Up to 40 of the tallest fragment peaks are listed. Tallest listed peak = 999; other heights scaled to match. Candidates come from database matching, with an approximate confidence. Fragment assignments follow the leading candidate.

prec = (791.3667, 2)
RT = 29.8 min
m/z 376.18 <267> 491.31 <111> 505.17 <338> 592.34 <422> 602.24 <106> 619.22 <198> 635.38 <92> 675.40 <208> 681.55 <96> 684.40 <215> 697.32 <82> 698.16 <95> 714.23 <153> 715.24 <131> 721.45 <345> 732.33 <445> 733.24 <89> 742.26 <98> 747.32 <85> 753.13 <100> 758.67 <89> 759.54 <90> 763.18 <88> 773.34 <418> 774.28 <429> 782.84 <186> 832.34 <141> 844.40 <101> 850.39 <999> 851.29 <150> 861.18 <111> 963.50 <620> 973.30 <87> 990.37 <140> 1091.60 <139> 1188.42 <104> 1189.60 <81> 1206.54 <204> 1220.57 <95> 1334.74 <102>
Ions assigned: 850.39: y_5 | 963.50: y_6 | 732.33: b_6 | 592.34: y_3 | 721.45: y_4 | 505.17: y_2 | 376.18: y_1 | 1206.54: b_10 | 619.22: b_5 | 714.23: b_6-H2O | 851.29: y_5 isotope | 832.34: y_5-H2O | 990.37: b_8 | 1091.60: y_7 | 491.31: b_4 | 861.18: b_7 | 1188.42: b_10-H2O | 1334.74: y_9 | 844.40: b_7-NH3 | 1220.57: y_8 | 733.24: b_6 isotope | 973.30: b_8-NH3 | 1189.60: b_10-H2O isotope
Likeliest peptide: SC[Carbamidomethyl]NEQIEESEK[TMT6plex]
ID confidence: confident
Modifications: carbamidomethylation on C2 and a TMT 6/10/11-plex tag on K11
Formula: C60[13C]4H105N16[15N]O27S
Calculated mass: 1580.7191 Da
Share of listed intensity explained: 68%
Cleavages seen: 9 of 10
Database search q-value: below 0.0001
From protein: Protein SCAF11 (SCAF11, Q99590)
Protein positions: 449-459

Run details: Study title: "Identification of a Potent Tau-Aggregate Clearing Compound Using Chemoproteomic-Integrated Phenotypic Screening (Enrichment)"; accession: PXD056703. The sample was taken from Homo sapiens. Conditions of this sample: strain: SH-SY5Y; material: cell lysate; extract: streptavidin enrichment of probe-labelled proteins. Proteins were cut into peptides with trypsin. Peptides were fragmented with CID and the spectra were recorded on Orbitrap Fusion Lumos. MS2 resolution: low (0.5 m/z tolerance).